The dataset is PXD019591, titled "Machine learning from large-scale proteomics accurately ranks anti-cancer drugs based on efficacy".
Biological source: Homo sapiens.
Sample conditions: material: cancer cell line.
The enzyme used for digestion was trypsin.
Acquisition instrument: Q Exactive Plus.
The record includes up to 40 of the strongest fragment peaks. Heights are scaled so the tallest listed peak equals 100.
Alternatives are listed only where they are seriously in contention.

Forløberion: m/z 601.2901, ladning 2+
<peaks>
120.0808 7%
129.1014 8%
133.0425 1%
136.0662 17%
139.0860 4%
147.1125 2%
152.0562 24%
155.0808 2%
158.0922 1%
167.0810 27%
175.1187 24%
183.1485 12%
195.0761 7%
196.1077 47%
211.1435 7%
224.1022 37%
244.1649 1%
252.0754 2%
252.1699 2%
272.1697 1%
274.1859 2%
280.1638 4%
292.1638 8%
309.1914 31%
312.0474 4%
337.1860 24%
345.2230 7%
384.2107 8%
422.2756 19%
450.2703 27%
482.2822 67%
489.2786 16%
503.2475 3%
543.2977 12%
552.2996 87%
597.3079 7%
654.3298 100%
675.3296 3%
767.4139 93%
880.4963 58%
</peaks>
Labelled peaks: y1+ +R (175.12); y2+ +V (274.19); y3+ +A (345.22); y4+ +H (482.28); y5+ +D (597.31); y6+ +G (654.33); y7+ +L (767.41); y7++ (384.21); y8+ +L (880.50); y9++ +P (489.28); y1-NH3+ (158.09); b3-H3PO4+ (224.10); b4-H3PO4+ (337.19); b5-H3PO4+ (450.27); precursor-H3PO4++ (552.30); internal PL-CO (183.15); internal PL (211.14)
Rank 1: GS(ph)PLLGDHAVR
Conf.: secure, 99%
PTMs: phosphorylation on S2
Explained intensity: 71%
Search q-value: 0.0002
Source protein: Protein FAM117A (FAM117A, Q9C073)
Species: Homo sapiens
Neutral mass: 1200.566 Da